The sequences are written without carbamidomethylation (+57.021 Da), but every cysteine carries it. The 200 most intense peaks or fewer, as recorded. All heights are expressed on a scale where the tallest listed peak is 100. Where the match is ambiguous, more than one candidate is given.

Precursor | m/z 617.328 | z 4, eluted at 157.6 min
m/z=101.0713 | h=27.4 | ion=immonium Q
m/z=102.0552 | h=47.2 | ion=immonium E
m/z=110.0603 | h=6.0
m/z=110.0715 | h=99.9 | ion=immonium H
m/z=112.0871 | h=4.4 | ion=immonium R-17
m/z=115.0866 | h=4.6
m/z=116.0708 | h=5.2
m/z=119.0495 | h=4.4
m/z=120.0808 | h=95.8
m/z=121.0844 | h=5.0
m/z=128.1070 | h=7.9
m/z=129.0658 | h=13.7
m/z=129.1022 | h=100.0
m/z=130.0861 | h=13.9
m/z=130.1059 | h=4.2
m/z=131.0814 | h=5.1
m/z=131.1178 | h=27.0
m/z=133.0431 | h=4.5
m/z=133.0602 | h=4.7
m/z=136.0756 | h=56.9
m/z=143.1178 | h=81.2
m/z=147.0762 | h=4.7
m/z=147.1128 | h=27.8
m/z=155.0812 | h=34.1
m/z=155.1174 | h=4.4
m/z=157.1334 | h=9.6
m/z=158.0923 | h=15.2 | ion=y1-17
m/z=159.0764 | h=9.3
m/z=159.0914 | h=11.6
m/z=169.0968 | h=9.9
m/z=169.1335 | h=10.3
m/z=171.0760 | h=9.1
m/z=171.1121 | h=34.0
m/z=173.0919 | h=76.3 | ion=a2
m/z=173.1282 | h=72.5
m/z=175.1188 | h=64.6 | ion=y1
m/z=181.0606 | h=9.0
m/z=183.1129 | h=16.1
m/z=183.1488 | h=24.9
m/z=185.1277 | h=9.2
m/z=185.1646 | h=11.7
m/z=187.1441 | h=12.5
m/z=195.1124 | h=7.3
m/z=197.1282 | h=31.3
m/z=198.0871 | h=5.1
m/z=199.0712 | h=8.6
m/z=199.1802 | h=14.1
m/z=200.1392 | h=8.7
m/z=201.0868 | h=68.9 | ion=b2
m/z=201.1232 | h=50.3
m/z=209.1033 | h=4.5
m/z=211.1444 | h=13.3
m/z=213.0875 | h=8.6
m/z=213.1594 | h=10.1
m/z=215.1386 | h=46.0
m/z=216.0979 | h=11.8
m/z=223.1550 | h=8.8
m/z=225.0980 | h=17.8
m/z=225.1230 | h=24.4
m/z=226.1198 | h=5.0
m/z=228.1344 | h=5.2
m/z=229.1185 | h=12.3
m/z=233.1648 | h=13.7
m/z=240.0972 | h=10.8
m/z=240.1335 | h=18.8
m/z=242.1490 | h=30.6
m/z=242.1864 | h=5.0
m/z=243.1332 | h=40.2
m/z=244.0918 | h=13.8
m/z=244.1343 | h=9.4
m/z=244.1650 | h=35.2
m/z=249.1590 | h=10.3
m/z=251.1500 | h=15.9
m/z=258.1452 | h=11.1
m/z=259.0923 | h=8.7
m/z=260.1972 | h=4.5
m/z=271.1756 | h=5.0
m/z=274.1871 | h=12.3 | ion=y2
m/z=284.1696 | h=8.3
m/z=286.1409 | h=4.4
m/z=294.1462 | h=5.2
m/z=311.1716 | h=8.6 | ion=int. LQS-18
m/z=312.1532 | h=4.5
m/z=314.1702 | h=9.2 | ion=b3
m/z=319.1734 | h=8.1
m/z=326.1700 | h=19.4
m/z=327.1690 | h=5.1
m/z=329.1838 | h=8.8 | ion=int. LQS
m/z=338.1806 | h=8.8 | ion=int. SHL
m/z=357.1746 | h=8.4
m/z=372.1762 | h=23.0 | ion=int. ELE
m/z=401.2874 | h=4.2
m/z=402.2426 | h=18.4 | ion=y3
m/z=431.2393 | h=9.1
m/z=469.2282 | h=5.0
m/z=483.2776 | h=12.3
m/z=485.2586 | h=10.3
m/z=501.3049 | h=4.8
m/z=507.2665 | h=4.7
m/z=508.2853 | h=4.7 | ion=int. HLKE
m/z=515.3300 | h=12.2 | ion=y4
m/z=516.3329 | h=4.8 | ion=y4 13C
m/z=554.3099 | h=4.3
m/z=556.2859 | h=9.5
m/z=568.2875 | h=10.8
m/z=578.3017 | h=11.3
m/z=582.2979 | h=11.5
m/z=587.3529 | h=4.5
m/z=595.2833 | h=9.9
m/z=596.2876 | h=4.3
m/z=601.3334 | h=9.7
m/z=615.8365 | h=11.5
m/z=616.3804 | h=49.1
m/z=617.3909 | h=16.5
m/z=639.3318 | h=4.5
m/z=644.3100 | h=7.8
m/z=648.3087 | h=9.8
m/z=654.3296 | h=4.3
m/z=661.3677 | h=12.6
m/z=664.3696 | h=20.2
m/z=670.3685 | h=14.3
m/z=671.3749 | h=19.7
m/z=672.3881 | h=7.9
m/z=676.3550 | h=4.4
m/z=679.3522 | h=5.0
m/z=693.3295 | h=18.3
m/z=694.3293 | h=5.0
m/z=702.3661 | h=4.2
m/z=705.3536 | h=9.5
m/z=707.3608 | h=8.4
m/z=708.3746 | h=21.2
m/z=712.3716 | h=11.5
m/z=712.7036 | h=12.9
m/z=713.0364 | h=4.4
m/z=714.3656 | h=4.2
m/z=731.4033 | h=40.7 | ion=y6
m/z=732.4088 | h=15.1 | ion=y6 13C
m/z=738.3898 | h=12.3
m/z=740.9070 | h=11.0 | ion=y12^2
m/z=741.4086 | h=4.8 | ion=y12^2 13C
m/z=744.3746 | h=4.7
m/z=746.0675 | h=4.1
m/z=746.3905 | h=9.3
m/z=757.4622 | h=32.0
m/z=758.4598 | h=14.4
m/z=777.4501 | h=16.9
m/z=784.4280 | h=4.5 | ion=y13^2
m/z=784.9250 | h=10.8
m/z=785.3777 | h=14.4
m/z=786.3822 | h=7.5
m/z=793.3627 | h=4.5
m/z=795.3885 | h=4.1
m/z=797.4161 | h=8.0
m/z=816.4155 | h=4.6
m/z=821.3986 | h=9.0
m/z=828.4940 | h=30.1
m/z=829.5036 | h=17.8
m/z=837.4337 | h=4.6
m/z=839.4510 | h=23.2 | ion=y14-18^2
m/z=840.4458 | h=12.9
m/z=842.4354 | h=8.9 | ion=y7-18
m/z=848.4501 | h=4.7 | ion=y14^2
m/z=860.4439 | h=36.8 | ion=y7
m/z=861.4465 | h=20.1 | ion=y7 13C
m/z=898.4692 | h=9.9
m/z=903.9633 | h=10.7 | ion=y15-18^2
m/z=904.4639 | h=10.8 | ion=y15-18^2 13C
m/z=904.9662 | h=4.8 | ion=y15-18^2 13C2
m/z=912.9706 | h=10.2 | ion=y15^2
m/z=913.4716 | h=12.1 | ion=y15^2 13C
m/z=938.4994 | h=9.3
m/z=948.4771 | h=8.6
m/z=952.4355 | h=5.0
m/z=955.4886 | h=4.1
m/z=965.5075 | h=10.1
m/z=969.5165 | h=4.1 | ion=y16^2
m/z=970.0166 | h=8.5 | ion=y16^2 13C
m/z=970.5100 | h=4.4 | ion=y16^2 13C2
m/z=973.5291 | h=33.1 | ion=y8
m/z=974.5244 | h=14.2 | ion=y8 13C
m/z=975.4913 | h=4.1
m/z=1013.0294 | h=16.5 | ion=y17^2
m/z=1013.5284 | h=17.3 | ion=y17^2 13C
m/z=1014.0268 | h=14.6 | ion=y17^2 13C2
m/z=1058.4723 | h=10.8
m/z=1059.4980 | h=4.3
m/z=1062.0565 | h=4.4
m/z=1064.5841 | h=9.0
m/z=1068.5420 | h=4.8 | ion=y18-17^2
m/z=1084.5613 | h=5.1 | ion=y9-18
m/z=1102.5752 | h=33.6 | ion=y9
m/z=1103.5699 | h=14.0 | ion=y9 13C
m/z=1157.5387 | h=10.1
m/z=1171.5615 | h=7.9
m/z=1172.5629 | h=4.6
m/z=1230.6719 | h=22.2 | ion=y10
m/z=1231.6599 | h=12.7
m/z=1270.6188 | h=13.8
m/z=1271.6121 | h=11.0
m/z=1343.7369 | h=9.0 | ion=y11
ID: AELQSLEQSHLKELEDTLQVR (99%)
Molecular formula: C105H176N30O38; Calculated mass: 2465.2762 Da; Share of listed intensity explained: 31%; From protein: RB1-inducible coiled-coil protein 1 (RB1CC1, Q8TDY2); Location: 978-998; Protein's organism: Homo sapiens; Observed mass: 2465.283 Da; Residues whose order the peaks leave open: A1-E2, D16-T17

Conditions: The sample under study is from Homo sapiens. Experimental condition: material: fibroblast cells; treatment: interleukin 1-beta; extract: nuclear protein fraction; method: data-dependent LC-MS/MS, Q Exactive, label-free. Protein cleavage by trypsin. Fragmentation was carried out by HCD.